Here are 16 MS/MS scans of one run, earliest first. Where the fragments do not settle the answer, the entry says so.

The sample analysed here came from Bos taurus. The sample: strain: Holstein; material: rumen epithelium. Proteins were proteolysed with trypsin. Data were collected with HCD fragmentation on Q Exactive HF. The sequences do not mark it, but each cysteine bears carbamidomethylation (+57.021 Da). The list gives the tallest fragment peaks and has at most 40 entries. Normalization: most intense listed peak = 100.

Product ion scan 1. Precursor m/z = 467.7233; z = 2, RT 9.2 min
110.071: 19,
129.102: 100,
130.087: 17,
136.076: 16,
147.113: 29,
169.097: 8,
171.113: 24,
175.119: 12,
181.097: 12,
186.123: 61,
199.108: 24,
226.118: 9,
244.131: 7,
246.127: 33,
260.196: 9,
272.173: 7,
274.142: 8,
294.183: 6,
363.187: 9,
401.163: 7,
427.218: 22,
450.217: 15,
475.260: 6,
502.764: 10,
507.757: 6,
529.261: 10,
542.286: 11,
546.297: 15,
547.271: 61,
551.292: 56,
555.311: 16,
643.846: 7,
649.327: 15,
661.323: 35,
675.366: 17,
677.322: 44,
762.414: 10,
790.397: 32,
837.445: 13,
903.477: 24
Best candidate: CLDATAQR
How sure: probable
Ions assigned:
175.119  y1
246.127  a2
475.260  y4
546.297  y5
661.323  y6

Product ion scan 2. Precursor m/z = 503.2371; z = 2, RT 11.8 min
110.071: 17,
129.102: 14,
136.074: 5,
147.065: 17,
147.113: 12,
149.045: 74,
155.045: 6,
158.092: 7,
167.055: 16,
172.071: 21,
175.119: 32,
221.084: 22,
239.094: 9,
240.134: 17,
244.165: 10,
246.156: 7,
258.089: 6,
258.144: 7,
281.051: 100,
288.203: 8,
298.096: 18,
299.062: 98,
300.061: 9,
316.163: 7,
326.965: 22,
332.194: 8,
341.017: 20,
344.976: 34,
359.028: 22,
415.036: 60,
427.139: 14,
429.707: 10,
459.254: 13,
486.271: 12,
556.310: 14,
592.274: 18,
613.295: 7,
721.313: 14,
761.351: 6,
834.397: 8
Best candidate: GNLEMEGQK
How sure: probable
Ions assigned:
129.102  y1-H2O
147.113  y1
155.045  b2-NH3
172.071  b2
258.144  y2-NH3
332.194  y3
592.274  y5
721.313  y6
834.397  y7

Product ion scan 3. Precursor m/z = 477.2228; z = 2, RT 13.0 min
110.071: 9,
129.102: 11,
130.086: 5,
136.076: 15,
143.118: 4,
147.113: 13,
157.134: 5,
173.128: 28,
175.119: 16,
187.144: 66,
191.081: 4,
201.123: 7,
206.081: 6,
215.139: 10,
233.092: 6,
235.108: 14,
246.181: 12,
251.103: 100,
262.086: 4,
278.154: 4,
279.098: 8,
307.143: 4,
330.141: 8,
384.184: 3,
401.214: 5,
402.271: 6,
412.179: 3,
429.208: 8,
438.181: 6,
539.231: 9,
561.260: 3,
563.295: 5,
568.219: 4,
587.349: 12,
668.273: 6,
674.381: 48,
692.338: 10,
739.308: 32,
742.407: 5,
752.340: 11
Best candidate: TLAETCMK
How sure: confident
Ions assigned:
129.102  y1-H2O
130.086  y1-NH3
147.113  y1
187.144  a2
215.139  b2
278.154  y2
438.181  y3
539.231  y4
668.273  y5
739.308  y6

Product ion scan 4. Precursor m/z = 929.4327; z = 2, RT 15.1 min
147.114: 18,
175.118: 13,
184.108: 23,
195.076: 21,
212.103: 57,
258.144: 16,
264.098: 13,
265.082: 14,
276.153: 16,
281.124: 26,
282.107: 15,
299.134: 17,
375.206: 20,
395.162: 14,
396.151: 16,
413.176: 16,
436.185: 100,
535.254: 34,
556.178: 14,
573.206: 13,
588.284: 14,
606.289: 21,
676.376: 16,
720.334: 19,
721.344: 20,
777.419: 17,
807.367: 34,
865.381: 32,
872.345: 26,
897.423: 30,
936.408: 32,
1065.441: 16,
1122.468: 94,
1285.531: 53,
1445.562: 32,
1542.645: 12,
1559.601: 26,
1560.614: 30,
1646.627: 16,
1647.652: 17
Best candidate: HNNCM[+15.9949]ASHLTPAVYAR
How sure: possible
Ions assigned:
175.118  y1
676.376  y6
777.419  y7
897.423  precursor-CH4SO²⁺
Probable co-eluting peptide: NPSNCYGEESNAVCEK [z=2] - y1 147.114, b2 212.103, y2 276.153, b3 299.134, b4 413.176, y3 436.185, y4 535.254, b5 573.206, y5 606.289, y6 720.334, y7 807.367, y8 936.408, y10 1122.468, y11 1285.531, y12 1445.562, y13 1559.601

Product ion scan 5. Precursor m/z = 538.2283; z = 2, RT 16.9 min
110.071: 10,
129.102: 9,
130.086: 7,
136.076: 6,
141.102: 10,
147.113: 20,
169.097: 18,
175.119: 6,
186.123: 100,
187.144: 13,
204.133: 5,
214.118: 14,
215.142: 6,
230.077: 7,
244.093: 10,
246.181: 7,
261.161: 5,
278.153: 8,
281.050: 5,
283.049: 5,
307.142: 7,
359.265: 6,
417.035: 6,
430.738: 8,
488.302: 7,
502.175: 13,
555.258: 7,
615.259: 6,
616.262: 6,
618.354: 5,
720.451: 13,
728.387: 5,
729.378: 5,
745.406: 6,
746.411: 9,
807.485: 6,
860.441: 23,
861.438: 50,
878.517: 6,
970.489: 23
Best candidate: DNYQTFCK
How sure: probable
Ions assigned:
129.102  y1-H2O
130.086  y1-NH3
136.076  Imm-Y
147.113  y1
230.077  b2
307.142  y2
555.258  y4

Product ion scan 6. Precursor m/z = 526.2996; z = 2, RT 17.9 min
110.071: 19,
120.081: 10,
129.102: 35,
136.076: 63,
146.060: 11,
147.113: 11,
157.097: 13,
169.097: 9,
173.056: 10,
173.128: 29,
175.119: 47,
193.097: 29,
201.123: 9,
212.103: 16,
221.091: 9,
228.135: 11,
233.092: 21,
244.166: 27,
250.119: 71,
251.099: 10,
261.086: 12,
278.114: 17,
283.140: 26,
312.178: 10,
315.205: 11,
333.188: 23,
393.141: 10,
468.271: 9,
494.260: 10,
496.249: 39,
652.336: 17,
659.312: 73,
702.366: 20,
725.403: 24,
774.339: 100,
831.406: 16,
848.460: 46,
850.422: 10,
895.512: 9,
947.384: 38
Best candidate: GVAVSNVIHR
How sure: probable
Ions assigned:
110.071  Imm-H
129.102  a2
157.097  b2
175.119  y1
228.135  b3
312.178  y2
725.403  y6
895.512  y8
Probable co-eluting peptide: NYDYYASR [z=2] - b2 278.114, y3 333.188, b3 393.141, y4 496.249, y5 659.312, y6 774.339

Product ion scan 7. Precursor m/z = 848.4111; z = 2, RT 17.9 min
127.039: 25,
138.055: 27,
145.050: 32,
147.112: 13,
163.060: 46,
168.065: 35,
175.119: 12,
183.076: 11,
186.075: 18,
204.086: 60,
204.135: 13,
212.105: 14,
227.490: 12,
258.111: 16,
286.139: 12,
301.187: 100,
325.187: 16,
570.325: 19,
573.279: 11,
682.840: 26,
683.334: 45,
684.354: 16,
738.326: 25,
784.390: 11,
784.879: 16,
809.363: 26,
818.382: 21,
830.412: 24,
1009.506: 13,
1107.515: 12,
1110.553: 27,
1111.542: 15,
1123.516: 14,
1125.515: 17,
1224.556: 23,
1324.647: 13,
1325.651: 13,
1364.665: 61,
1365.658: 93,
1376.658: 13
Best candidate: AASLETSNLASSSNSEK
How sure: probable
Ions assigned:
147.112  y1
212.105  b3-H2O
325.187  b4-H2O
573.279  b6
738.326  y7
809.363  y8
1123.516  y11
1224.556  y12

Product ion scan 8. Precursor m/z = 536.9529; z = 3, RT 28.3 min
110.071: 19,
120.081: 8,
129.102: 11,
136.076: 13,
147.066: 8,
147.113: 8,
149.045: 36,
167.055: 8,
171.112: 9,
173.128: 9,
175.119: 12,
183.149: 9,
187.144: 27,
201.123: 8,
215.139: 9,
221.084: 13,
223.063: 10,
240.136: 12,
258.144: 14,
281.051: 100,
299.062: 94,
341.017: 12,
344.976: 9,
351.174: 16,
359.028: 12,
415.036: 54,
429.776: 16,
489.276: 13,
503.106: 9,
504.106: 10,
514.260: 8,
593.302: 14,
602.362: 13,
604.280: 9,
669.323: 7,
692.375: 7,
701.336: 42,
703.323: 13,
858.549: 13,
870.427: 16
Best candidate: RLEDQLDHLNVTR
How sure: probable
Ions assigned:
110.071  Imm-H
175.119  y1
489.276  y4
514.260  b4
602.362  y5
870.427  b7

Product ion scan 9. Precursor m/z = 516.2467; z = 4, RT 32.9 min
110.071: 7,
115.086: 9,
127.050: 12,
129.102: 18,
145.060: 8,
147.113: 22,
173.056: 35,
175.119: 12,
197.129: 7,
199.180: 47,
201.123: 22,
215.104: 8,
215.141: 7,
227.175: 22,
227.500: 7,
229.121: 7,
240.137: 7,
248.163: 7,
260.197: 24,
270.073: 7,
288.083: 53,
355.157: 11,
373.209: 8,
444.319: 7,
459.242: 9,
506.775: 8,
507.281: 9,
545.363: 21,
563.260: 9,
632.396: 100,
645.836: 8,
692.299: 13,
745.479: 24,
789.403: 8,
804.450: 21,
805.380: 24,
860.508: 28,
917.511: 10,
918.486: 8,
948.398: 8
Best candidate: IIEKDVMEGVTADDHMMK
How sure: possible
Ions assigned:
110.071  Imm-H
129.102  y1-H2O
147.113  y1
199.180  a2
227.175  b2
948.398  y8
Probable co-eluting peptide: GDDLSTAILK [z=2] - b2 173.056, y2 260.197, b3 288.083, y4 444.319, y5 545.363, y6 632.396, y7 745.479, y8 860.508

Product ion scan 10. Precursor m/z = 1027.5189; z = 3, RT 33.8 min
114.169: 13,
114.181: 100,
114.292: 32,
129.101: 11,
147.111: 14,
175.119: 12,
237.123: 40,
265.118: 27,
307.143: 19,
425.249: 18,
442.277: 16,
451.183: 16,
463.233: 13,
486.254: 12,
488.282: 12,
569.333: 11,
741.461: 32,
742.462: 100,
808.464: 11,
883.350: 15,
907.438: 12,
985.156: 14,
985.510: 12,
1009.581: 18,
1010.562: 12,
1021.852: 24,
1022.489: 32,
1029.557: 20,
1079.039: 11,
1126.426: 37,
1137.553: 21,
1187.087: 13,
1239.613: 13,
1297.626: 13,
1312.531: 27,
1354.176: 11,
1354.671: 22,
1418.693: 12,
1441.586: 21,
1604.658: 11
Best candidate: KLGATTHVFVVDCSNREEIYSSVNQVK
How sure: possible
Ions assigned:
129.101  y1-H2O
147.111  y1
488.282  y4
808.464  b8
907.438  y8-NH3
1021.852  precursor-NH3³⁺
1022.489  b18²⁺
1079.039  b19²⁺
1354.176  b24²⁺
1354.671  b24²⁺ isotope
Probable co-eluting peptide: TYADYESVNECMEGVCK [z=2] - b2 265.118, y2 307.143, b4 451.183, y4 463.233, y9 1126.426, y11 1312.531

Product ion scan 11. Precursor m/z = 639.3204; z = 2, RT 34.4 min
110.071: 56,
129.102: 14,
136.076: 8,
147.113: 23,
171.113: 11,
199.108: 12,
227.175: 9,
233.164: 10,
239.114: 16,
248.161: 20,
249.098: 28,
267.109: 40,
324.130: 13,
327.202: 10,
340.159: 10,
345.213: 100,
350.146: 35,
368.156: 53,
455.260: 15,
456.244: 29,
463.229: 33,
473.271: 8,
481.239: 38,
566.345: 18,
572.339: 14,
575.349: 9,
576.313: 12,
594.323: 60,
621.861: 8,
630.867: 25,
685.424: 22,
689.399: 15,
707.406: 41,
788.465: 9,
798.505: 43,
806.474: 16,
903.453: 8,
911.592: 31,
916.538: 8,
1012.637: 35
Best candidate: M[+15.9949]NALDLNLETK
How sure: probable
Ions assigned:
129.102  y1-H2O
147.113  y1
248.161  y2
473.271  y8²⁺

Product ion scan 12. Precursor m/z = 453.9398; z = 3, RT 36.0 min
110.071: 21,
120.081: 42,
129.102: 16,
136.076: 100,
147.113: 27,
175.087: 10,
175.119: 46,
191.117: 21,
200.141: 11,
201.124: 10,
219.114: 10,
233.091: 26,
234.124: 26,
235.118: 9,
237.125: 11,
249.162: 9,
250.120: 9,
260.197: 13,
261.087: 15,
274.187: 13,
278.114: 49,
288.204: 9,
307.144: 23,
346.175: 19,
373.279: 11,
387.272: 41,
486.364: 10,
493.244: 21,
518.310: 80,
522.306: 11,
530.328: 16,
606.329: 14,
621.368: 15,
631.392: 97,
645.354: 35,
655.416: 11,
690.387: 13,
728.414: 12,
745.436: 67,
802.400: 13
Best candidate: KLISVNVLSVCK
How sure: probable
Ions assigned:
129.102  y1-H2O
147.113  y1
307.144  y2
493.244  y4
606.329  y5
655.416  b6

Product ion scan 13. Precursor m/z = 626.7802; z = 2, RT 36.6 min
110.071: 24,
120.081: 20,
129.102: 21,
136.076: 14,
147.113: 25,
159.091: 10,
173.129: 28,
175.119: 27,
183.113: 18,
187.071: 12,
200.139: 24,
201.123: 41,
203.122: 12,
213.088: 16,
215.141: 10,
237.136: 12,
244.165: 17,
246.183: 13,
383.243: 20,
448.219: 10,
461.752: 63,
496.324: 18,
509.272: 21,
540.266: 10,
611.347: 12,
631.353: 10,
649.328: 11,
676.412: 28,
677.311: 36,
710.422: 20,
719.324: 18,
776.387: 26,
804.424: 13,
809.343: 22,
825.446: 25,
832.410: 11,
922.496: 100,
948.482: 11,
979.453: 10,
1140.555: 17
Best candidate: SGEGITEMWDK
How sure: probable
Ions assigned:
129.102  y1-H2O
147.113  y1
159.091  Imm-W
448.219  y3
809.343  y6
979.453  y8

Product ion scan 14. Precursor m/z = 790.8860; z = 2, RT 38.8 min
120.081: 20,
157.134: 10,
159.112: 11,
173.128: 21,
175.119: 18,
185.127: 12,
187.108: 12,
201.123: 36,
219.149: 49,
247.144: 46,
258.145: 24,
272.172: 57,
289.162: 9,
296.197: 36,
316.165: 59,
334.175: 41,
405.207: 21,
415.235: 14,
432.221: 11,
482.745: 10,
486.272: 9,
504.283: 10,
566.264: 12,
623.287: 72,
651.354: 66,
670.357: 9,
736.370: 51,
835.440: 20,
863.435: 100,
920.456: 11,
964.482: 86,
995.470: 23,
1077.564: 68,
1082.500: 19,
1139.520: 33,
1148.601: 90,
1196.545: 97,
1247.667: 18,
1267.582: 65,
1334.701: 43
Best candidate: ISIAGGSCVIGGGYGGR
How sure: probable
Ions assigned:
173.128  a2
175.119  y1
201.123  b2
289.162  y3
296.197  b3-H2O
566.264  y6
623.287  y7
736.370  y8
835.440  y9
995.470  y10
1082.500  y11
1139.520  y12
1196.545  y13
1267.582  y14

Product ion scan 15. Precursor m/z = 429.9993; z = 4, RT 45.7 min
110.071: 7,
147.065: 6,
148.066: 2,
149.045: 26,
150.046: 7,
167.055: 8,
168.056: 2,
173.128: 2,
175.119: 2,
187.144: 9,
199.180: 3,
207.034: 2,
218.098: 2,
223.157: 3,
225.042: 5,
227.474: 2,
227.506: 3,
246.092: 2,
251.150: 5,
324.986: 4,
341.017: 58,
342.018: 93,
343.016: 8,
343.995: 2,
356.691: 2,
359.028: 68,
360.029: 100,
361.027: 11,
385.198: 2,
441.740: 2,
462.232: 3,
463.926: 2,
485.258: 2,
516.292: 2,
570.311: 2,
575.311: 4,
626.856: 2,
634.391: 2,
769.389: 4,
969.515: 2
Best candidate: TLLHLAVSLGHLESAR
How sure: probable
Ions assigned:
110.071  Imm-H
175.119  y1
187.144  a2
356.691  y6²⁺
385.198  y7²⁺
441.740  y8²⁺
462.232  y4
463.926  y13³⁺
485.258  y9²⁺
570.311  y11²⁺
575.311  y5
626.856  y12²⁺
769.389  y7
969.515  y9

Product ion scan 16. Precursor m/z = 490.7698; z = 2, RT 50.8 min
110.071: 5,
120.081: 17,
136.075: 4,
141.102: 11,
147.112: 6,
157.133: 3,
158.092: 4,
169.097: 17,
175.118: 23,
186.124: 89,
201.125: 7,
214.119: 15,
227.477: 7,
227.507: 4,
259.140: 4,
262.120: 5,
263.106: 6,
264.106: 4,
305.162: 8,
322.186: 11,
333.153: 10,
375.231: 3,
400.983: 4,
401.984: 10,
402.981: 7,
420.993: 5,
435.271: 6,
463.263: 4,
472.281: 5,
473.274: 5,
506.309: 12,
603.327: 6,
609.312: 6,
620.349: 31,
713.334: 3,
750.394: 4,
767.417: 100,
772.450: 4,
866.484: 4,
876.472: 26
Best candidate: NVFNALFR
How sure: confident
Ions assigned:
120.081  Imm-F
158.092  y1-NH3
175.118  y1
186.124  a2
214.119  b2
262.120  int FN
305.162  y2-NH3
322.186  y2
333.153  int FNA
435.271  y3
506.309  y4
603.327  y5-NH3
620.349  y5
750.394  y6-NH3
767.417  y6
866.484  y7